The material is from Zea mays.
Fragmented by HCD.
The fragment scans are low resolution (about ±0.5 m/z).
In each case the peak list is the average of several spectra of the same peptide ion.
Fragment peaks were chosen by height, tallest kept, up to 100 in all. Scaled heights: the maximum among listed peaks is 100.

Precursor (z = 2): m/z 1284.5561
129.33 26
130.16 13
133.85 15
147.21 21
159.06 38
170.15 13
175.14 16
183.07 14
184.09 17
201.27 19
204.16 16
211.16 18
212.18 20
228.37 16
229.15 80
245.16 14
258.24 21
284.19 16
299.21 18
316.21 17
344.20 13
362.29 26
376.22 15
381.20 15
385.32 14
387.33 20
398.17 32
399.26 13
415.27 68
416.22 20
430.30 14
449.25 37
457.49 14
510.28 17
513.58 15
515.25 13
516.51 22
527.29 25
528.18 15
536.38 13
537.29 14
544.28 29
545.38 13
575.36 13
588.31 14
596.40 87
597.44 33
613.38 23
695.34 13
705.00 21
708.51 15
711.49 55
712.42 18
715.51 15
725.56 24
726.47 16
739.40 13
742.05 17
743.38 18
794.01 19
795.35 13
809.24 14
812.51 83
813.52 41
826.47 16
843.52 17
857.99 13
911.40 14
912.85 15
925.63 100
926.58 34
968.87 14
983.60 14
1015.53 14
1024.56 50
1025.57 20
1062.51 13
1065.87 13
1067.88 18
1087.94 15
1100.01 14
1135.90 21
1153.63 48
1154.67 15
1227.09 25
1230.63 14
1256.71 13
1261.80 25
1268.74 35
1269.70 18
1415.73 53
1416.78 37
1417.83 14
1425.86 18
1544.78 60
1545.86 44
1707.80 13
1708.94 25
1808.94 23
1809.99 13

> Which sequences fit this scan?
* NNWESETYEFDEVLTDFSSQK - confident, 99%

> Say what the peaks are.
925.63  y8+
596.40  y5+
812.51  y7+
229.15  b2+
415.27  b3+
1544.78  y13+
711.49  y6+
1415.73  y12+
1024.56  y9+ or b8+
1153.63  y10+
1545.86  y13+ 13C
813.52  y7+ 13C
159.06  immonium W
1416.78  y12+ 13C
449.25  y4+
1268.74  y11+
926.58  y8+ 13C
597.44  y5+ 13C
398.17  b3-NH3+
544.28  b4+
362.29  y3+
527.29  b4-NH3+
1808.94  y15+
613.38  b5-H2O+
147.21  y1+
258.24  y2-NH3+
387.33  a3+
212.18  b2-NH3+
416.22  b3+ 13C
201.27  a2+
211.16  b2-H2O+
1269.70  y11+ 13C
743.38  b6-NH3+
712.42  y6+ 13C
843.52  b7-H2O+
708.51  y12++
1154.67  y10+ 13C
1707.80  y14+
1809.99  y15+ 13C
545.38  b4+ 13C

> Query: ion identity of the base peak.
m/z 925.63 corresponds to y8+, i.e. the last 8 residues (LTDFSSQK), charge 1+.

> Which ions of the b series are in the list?
b2, b3 and b4.